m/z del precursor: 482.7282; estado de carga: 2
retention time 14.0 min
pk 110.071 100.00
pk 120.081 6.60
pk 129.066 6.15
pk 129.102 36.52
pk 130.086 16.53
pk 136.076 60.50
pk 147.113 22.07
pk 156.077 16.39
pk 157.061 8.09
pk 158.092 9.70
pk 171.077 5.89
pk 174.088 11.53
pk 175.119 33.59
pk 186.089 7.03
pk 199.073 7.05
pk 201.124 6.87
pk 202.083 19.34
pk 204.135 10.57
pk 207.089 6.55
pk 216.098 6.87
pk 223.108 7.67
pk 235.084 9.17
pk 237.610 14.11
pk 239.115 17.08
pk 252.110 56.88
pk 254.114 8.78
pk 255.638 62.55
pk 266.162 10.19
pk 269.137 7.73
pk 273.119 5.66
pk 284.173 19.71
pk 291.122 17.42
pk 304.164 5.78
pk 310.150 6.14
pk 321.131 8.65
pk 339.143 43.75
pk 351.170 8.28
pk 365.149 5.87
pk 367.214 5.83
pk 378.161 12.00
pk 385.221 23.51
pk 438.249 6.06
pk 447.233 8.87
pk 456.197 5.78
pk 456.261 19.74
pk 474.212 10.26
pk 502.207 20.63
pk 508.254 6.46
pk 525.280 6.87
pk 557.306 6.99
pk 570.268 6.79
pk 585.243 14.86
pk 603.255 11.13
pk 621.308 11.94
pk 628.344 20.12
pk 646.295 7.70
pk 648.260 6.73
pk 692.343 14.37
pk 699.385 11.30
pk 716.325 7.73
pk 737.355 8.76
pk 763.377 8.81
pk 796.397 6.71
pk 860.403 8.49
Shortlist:
1. NSAAEM[+15.9949]VAR - 0.90
Modified residues: oxidation on M6 | Elemental formula: C37H65N13O15S | Calculated mass: 963.4444 Da | Precursor error: -2.6 ppm | Matched intensity: 16% | Cleavages seen: 4 of 8 | Order not shown by the fragments: N1-S2, E5-A8
Peak identities:
pk 110.071 100.00 "unknown"
pk 120.081 6.60 "unknown"
pk 129.066 6.15 "unknown"
pk 129.102 36.52 "unknown"
pk 130.086 16.53 "unknown"
pk 136.076 60.50 "unknown"
pk 147.113 22.07 "unknown"
pk 156.077 16.39 "unknown"
pk 157.061 8.09 "unknown"
pk 158.092 9.70 "y1-NH3"
pk 171.077 5.89 "unknown"
pk 174.088 11.53 "a2"
pk 175.119 33.59 "y1"
pk 186.089 7.03 "unknown"
pk 199.073 7.05 "unknown"
pk 201.124 6.87 "unknown"
pk 202.083 19.34 "b2"
pk 204.135 10.57 "unknown"
pk 207.089 6.55 "unknown"
pk 216.098 6.87 "unknown"
pk 223.108 7.67 "unknown"
pk 235.084 9.17 "unknown"
pk 237.610 14.11 "unknown"
pk 239.115 17.08 "unknown"
pk 252.110 56.88 "unknown"
pk 254.114 8.78 "unknown"
pk 255.638 62.55 "unknown"
pk 266.162 10.19 "unknown"
pk 269.137 7.73 "unknown"
pk 273.119 5.66 "b3"
pk 284.173 19.71 "unknown"
pk 291.122 17.42 "unknown"
pk 304.164 5.78 "unknown"
pk 310.150 6.14 "unknown"
pk 321.131 8.65 "unknown"
pk 339.143 43.75 "unknown"
pk 351.170 8.28 "unknown"
pk 365.149 5.87 "unknown"
pk 367.214 5.83 "unknown"
pk 378.161 12.00 "unknown"
pk 385.221 23.51 "unknown"
pk 438.249 6.06 "unknown"
pk 447.233 8.87 "unknown"
pk 456.197 5.78 "unknown"
pk 456.261 19.74 "unknown"
pk 474.212 10.26 "prec-NH3²⁺"
pk 502.207 20.63 "unknown"
pk 508.254 6.46 "unknown"
pk 525.280 6.87 "unknown"
pk 557.306 6.99 "y5-CH4SO"
pk 570.268 6.79 "unknown"
pk 585.243 14.86 "unknown"
pk 603.255 11.13 "unknown"
pk 621.308 11.94 "y5"
pk 628.344 20.12 "y6-CH4SO"
pk 646.295 7.70 "unknown"
pk 648.260 6.73 "unknown"
pk 692.343 14.37 "y6"
pk 699.385 11.30 "y7-CH4SO"
pk 716.325 7.73 "unknown"
pk 737.355 8.76 "unknown"
pk 763.377 8.81 "y7"
pk 796.397 6.71 "unknown"
pk 860.403 8.49 "unknown"

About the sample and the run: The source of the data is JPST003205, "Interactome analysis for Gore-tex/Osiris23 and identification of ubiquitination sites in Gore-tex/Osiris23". Material from Drosophila melanogaster was analysed. The proteins had been digested by trypsin.